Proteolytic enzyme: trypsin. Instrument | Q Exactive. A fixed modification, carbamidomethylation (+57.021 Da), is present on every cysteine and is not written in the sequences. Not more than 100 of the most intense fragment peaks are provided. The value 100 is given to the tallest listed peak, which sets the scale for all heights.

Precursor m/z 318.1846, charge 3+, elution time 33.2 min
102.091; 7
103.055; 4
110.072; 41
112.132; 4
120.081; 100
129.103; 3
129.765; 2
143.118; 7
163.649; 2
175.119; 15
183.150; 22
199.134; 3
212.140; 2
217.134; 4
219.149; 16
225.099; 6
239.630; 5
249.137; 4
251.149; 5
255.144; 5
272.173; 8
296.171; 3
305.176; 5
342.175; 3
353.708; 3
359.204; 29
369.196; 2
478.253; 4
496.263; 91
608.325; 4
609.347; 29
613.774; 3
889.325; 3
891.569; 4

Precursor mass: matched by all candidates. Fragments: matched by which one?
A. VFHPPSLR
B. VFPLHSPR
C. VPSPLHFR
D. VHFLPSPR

B - VFPLHSPR. Compare the matched b and y ions: 2 for A, 7 for B, 1 for C and 3 for D.

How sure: near certain, 99%
Fragment assignments: 110.072 Imm-H, 120.081 Imm-F, 175.119 y1, 219.149 a2, 225.099 int(HS), 239.630 y4-H2O(2+), 251.149 int(LH), 255.144 y2-NH3, 272.173 y2, 296.171 y5-H2O(2+), 305.176 y5(2+), 342.175 y3-NH3, 353.708 y6(2+), 359.204 y3, 478.253 y4-H2O, 496.263 y4, 609.347 y5